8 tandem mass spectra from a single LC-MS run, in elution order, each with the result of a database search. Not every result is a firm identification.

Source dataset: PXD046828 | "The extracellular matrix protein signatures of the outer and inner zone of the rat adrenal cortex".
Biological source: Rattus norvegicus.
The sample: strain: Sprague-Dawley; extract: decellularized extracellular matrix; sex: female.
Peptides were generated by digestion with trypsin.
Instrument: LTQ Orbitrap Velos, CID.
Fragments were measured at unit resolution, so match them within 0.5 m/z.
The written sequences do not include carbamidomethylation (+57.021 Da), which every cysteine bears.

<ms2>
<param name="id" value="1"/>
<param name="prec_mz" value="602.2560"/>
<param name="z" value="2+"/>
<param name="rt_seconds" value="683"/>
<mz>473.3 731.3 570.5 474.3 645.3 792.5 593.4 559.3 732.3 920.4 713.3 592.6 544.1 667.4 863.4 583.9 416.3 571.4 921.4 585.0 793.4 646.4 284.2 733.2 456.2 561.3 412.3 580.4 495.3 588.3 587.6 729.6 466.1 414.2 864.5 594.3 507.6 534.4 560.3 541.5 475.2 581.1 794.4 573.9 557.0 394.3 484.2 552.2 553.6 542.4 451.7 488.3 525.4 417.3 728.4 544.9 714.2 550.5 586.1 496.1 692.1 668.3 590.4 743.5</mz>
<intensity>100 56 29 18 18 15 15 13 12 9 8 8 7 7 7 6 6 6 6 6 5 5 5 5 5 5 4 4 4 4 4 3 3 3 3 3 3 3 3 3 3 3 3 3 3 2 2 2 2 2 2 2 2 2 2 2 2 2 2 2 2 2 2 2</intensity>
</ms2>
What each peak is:
  284.2 b3
  394.3 b5-H2O
  412.3 b5
  456.2 y4-NH3
  473.3 y4
  474.3 y4 13C
  559.3 b6
  560.3 b6 13C
  588.3 y5
  593.4 prec-H2O 2+
  645.3 y6
  646.4 y6 13C
  713.3 b8-H2O
  714.2 b8-H2O 13C
  731.3 b8
  732.3 b8 13C
  792.5 y7
  793.4 y7 13C
  863.4 y8
  864.5 y8 13C
  920.4 y9
  921.4 y9 13C
Best match: GPEGAM[Oxidation]GDP[Oxidation]GQR
Match confidence: 70%
Lower-ranked matches: none close

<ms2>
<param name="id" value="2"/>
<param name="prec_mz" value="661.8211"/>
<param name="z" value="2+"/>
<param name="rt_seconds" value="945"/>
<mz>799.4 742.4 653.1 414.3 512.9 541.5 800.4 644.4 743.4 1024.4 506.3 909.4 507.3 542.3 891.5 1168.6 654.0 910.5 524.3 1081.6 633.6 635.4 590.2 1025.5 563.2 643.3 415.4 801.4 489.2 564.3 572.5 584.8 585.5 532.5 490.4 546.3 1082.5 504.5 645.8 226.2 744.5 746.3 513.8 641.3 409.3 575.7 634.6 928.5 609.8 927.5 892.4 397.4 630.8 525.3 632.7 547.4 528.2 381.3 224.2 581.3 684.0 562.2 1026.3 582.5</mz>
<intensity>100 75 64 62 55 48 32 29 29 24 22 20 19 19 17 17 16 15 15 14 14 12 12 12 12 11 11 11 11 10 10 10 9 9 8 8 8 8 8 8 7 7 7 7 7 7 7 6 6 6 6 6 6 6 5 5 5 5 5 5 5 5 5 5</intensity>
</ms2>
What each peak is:
  224.2 b3-H2O
  226.2 y2-H2O
  414.3 y4
  415.4 y4 13C
  506.3 b6-H2O
  512.9 y11 2+
  524.3 b6
  541.5 y12 2+
  542.3 y6
  581.3 b7
  584.8 y13 2+
  633.6 y14 2+
  653.1 prec-H2O 2+
  742.4 y8
  743.4 y8 13C
  799.4 y9
  800.4 y9 13C
  891.5 b11-H2O
  909.4 b11
  927.5 y10
  1024.4 y11
  1025.5 y11 13C
  1081.6 y12
  1082.5 y12 13C
  1168.6 y13
Best match: GPSGPQGP[Oxidation]SGAP[Oxidation]GPK
Match confidence: 70%
Lower-ranked matches: none close

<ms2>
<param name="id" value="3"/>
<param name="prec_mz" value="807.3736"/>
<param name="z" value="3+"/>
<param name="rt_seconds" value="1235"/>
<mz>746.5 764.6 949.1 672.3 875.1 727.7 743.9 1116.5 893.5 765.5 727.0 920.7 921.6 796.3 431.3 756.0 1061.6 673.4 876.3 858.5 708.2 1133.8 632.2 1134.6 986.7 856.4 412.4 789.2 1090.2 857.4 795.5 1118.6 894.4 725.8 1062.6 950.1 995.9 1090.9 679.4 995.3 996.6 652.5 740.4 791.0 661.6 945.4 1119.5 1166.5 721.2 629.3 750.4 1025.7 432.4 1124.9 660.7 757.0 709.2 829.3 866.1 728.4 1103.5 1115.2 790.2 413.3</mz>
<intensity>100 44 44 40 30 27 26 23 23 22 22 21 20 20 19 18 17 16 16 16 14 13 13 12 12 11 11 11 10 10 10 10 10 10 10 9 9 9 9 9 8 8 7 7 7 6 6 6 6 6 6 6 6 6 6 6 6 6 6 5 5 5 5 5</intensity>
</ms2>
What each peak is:
  431.3 y4
  432.4 y4 13C
  672.3 y7
  673.4 y7 13C
  679.4 y14 2+
  708.2 y15 2+ or y23 3+
  764.6 y16 2+
  791.0 y17-H2O 2+
  858.5 y9
  866.1 b20-H2O 2+
  875.1 b20 2+
  893.5 b11
  894.4 b11 13C
  920.7 y20 2+
  945.4 y10
  949.1 y21 2+
  986.7 b23-H2O 2+
  1061.6 y23 2+
  1090.2 y24 2+
  1116.5 y12
  1133.8 y25 2+
Best match: GPSGPQGPSGAP[Oxidation]GP[Oxidation]KGNSGEP[Oxidation]GAP[Oxidation]GNK
Match confidence: 75%
Lower-ranked matches: none close

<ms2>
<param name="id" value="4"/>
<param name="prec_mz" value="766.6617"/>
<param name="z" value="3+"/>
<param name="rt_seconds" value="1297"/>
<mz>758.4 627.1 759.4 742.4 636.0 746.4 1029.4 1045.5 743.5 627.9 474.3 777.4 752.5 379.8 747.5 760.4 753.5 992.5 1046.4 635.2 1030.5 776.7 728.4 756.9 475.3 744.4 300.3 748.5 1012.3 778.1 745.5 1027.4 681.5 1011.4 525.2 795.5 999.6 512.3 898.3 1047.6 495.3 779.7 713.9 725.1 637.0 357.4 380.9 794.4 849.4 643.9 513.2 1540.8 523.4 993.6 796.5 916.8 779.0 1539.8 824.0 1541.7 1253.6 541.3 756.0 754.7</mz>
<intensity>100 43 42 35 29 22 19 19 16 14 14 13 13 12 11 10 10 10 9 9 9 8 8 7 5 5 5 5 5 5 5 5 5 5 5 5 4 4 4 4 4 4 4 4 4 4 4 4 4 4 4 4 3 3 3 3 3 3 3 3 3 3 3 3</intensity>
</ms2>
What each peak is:
  474.3 y4
  475.3 y4 13C
  523.4 b11 2+
  627.1 y13 2+
  635.2 b14-H2O 2+ or b14-NH3 2+
  643.9 b14 2+
  728.4 b8-H2O
  742.4 y7
  743.5 y7 13C
  746.4 b8
  747.5 b8 13C
  776.7 y16 2+
  1012.3 y10
  1027.4 b11-H2O
  1045.5 b11
  1046.4 b11 13C
  1253.6 y13
Best match: GEDGKDGSP[Oxidation]GEP[Oxidation]GANGVPGNP[Oxidation]GER
Match confidence: 30%
Lower-ranked matches: GEDGKDGSP[Oxidation]GEPGANGVP[Oxidation]GNP[Oxidation]GER 5%
Same sequence; the site is what is uncertain.

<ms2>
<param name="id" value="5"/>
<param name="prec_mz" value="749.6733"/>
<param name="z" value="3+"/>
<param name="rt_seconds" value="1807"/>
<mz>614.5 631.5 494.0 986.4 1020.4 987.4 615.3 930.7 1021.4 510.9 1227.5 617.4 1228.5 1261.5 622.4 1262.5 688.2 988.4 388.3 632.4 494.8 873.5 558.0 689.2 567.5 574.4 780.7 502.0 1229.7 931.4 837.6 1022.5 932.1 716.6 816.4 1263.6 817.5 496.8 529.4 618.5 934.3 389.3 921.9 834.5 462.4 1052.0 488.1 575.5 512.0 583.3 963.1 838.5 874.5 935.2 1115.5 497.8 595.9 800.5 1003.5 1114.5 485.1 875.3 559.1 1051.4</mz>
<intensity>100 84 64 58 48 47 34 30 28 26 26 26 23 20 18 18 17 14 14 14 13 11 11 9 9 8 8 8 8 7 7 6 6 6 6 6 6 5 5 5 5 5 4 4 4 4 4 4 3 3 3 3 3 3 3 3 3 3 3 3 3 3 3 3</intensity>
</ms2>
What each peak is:
  388.3 y4
  389.3 y4 13C
  494.0 y10 2+
  510.9 b11 2+
  529.4 y11 2+
  558.0 y12 2+
  567.5 b12 2+
  574.4 y6
  575.5 y6 13C
  595.9 b13 2+
  614.5 y13 2+
  622.4 b14-H2O 2+
  631.5 b14 2+
  780.7 b17 2+
  800.5 y17 2+
  837.6 b18 2+
  873.5 y9 or b10
  930.7 b20 2+
  986.4 y10
  1020.4 b11
  1021.4 b11 13C
  1114.5 y12
  1115.5 b12-H2O
  1227.5 y13
  1228.5 y13 13C
  1261.5 b14
  1262.5 b14 13C
Best match: GEHGPP[Oxidation]GPAGFP[Oxidation]GAP[Oxidation]GQNGEP[Oxidation]GAK
Match confidence: 60%
Lower-ranked matches: GEHGPPGP[Oxidation]AGFP[Oxidation]GAP[Oxidation]GQNGEP[Oxidation]GAK 10%
Same sequence; the site is what is uncertain.

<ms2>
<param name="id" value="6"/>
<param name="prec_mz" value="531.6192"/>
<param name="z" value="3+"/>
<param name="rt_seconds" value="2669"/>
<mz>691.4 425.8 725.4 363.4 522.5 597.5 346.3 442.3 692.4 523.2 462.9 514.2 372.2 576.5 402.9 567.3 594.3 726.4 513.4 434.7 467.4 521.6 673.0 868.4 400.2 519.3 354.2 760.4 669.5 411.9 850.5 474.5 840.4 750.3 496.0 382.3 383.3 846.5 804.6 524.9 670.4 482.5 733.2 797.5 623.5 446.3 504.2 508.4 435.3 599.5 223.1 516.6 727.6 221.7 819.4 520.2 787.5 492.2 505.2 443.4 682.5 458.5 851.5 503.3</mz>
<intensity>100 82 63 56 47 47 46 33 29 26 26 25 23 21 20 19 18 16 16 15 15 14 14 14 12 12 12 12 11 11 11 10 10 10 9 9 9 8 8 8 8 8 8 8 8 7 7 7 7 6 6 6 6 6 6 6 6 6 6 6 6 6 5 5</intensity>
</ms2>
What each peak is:
  221.7 y4 2+
  363.4 y7 2+
  372.2 a5
  382.3 b5-H2O
  400.2 b5
  425.8 b11-H2O 2+
  434.7 b11 2+
  442.3 y4
  443.4 y4 13C
  462.9 y10 2+
  567.3 b14-H2O 2+
  576.5 b14 2+
  594.3 y6-H2O
  597.5 y13 2+
  669.5 b8
  682.5 y15 2+
  725.4 y7
  726.4 y7 13C
  797.5 b10
  868.4 b11
Best match: GATGLP[Oxidation]GVAGAP[Oxidation]GLP[Oxidation]GPR
Match confidence: 35%
Lower-ranked matches: none close

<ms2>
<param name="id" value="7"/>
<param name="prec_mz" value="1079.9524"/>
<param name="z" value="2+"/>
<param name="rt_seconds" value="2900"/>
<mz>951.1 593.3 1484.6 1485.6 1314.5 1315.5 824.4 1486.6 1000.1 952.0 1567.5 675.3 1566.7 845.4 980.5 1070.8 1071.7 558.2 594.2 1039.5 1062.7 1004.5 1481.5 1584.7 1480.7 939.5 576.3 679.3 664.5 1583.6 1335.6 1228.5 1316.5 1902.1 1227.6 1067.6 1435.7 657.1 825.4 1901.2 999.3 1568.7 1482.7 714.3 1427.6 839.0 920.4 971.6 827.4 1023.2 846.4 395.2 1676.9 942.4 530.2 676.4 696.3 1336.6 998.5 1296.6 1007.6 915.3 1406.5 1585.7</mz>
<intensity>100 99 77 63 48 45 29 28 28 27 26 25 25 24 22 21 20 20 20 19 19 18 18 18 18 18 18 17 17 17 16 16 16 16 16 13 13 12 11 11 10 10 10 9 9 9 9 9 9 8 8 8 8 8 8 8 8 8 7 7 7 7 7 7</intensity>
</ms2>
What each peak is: nothing assigned
Best match: no confident match

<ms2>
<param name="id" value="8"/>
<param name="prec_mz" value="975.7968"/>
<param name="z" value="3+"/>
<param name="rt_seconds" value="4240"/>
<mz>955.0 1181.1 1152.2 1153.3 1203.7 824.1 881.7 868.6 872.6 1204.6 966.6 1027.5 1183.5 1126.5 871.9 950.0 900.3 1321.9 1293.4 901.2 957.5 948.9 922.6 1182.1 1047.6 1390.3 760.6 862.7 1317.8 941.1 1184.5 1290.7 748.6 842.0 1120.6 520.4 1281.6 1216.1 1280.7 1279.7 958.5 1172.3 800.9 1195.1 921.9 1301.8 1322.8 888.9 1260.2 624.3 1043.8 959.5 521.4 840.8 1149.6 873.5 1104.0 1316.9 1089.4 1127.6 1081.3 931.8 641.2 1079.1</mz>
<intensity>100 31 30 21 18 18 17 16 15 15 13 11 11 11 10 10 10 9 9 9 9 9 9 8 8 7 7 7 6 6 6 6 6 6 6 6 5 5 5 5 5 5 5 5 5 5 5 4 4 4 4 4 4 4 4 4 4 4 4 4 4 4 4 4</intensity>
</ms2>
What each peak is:
  520.4 y4
  748.6 y6
  824.1 b18 2+
  871.9 y15 2+
  881.7 y25 3+
  900.3 y16 2+
  950.0 y17 2+
  1027.5 b11
  1126.5 b12
  1127.6 b12 13C
  1152.2 y21 2+
  1183.5 b13
  1184.5 b13 13C
  1203.7 b24 2+
  1260.2 b25 2+
  1279.7 y10
  1280.7 b14
  1293.4 y24 2+
  1321.9 y25 2+
  1390.3 b27 2+
Best match: GPEGPQGPP[Oxidation]GHVGPPGPDECEILDIIM[Oxidation]K
Match confidence: 70%
Lower-ranked matches: none close